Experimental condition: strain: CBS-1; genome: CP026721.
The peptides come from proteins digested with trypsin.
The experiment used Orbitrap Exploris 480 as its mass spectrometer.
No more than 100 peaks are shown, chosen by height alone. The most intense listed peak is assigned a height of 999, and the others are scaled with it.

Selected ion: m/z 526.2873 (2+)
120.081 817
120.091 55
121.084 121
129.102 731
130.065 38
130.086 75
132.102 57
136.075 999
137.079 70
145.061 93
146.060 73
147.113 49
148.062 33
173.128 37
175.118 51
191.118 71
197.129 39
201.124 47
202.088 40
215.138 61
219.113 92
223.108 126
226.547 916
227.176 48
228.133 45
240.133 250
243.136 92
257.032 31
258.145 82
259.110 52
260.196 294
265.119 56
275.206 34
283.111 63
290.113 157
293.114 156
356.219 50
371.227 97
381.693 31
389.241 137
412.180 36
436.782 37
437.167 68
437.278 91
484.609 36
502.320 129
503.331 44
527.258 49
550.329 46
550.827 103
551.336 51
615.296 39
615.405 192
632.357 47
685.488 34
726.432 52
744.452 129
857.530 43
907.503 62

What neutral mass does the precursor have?
1050.560 Da; that is (m/z − 1.00728) times 2.

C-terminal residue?
Leucine or isoleucine, written L/I.

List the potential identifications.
{"GSYEILEKL": 0.99}

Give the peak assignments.
132.102	y1+
260.196	y2+
389.241	y3+
502.320	y4+
615.405	y5+
744.452	y6+
907.503	y7+
145.061	b2+
437.167	b4+
371.227	y3-H2O+
726.432	y6-H2O+
290.113	b3-H2O+
356.219	EIL internal
136.075	imm Y
137.079	imm Y iso1

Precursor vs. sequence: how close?
+0.3 ppm, based on a calculated m/z of 526.2871.